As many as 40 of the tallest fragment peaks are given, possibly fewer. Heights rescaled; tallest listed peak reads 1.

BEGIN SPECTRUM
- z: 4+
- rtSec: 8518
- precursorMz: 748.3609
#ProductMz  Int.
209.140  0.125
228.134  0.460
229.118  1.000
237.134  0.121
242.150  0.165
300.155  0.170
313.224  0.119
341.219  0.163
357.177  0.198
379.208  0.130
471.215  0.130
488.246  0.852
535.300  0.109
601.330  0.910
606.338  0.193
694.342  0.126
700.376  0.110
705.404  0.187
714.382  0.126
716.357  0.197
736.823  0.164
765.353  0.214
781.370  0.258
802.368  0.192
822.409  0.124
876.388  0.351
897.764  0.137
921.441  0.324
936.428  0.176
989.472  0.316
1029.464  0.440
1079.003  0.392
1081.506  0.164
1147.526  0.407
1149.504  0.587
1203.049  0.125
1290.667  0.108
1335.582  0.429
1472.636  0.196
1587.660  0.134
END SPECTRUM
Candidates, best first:
1) DIAGVLQHVADK(+57.02)VDHWC(+57.02)LC(+57.02)DLPTDR (prob. 70%)
Neutral mass: 2989.414 Da
Peak assignments:
488.246: y4
601.330: y5 +L
716.357: y6 +D
876.388: y7 +C(+57.02)
989.472: y8 +L
1149.504: y9 +C(+57.02)
1335.582: y10 +W
1472.636: y11 +H
736.823: y11(2+)
1587.660: y12 +D
936.428: y14(2+) +K(+57.02)V
1029.464: y16(2+) +AD
1079.003: y17(2+) +V
1147.526: y18(2+) +H
765.353: y18(3+)
897.764: y22(3+)
921.441: y23(3+) +A
229.118: b2 +DI
300.155: b3 +A
357.177: b4 +G
471.215: y4-NH3
1203.049: y19-NH3(2+)
209.140: int. HV-CO
228.134: int. AGV
237.134: int. HV
242.150: int. LQ
341.219: int. VLQ
379.208: int. LQH

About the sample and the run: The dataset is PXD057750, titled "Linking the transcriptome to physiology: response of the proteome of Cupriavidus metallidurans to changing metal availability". Biological source: Cupriavidus metallidurans CH34. Conditions of this sample: medium: Tris-buffered mineral salt medium with sodium gluconate. Protein cleavage by trypsin. Instrument: Orbitrap Exploris 480, HCD.